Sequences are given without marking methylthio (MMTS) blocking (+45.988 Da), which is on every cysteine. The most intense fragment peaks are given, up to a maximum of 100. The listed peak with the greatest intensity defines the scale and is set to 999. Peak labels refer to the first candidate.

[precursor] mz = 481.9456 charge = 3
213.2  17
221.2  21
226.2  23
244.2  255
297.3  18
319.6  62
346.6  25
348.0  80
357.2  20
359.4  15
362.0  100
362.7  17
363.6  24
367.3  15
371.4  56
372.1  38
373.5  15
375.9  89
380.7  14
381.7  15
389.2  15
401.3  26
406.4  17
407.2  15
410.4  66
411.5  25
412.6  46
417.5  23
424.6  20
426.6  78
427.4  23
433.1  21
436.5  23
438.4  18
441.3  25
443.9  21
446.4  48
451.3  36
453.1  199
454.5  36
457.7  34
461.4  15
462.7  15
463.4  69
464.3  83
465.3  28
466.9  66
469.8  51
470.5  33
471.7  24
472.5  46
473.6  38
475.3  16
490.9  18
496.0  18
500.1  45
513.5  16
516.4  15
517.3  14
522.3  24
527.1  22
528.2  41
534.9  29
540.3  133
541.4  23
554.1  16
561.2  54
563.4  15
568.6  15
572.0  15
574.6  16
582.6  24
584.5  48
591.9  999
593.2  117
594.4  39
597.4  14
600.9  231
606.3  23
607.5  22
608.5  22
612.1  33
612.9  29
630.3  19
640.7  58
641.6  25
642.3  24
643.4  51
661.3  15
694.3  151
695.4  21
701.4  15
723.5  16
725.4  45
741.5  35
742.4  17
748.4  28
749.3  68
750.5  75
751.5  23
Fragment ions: {"y2": 244.2, "y5": 593.2, "y6": 694.3, "y6++": 348.0, "y8++": 453.1, "b5": 540.3, "b7": 750.5, "b7++": 375.9, "b11++": 600.9, "b5-H2O": 522.3, "b11-H2O++": 591.9, "b5 iso1": 541.4, "y6 iso1": 695.4, "b7 iso1": 751.5}
First choice: KQGLLPLTFSDPK
Certainty: confident, 99%
Modified residues: none | Precursor mass error: +1.1 ppm | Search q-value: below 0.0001

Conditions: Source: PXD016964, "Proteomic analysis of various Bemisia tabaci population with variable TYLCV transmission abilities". Source species: Bemisia tabaci. Recorded for this sample: material: whole adult insects; medium: cotton seedlings. The protein sample was treated with trypsin for digestion. Data were collected on LTQ Orbitrap Velos. Low-resolution MS/MS; allow 0.5 m/z on fragment masses.